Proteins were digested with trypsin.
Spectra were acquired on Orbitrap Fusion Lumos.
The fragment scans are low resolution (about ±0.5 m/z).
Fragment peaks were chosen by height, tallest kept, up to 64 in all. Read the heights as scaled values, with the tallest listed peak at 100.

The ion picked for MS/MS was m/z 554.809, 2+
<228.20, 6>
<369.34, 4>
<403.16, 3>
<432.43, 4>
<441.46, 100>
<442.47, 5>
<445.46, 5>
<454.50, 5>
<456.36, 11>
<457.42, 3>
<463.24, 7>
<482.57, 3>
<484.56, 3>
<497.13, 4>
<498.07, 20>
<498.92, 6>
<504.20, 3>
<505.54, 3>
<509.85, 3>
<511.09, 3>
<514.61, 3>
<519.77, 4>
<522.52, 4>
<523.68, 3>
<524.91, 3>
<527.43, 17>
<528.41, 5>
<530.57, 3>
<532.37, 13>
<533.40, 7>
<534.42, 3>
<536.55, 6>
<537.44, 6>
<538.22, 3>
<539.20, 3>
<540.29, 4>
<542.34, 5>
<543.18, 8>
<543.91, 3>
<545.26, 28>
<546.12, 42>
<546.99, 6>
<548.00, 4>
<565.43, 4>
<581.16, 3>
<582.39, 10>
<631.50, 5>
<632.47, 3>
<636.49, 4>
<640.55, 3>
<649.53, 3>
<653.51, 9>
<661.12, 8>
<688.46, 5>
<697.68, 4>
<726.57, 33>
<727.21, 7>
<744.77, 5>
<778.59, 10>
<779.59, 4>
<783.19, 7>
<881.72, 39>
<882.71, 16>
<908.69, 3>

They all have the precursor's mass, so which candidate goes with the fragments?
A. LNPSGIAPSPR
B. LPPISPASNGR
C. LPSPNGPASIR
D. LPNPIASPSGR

A fits best. Matched b and y ions stand at 10 for A, 3 for B, 2 for C and 1 for D.

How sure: secure
Annotated peaks: b2 at 228.20; y9²⁺ at 441.46; y4 at 456.36; y4 13C at 457.42; y5 at 527.43; y5 13C at 528.41; p-H2O²⁺ at 546.12; b6-NH3 at 565.43; b6 at 582.39; b7-NH3 at 636.49; y6 at 640.55; b7 at 653.51; y9 at 881.72; y9 13C at 882.71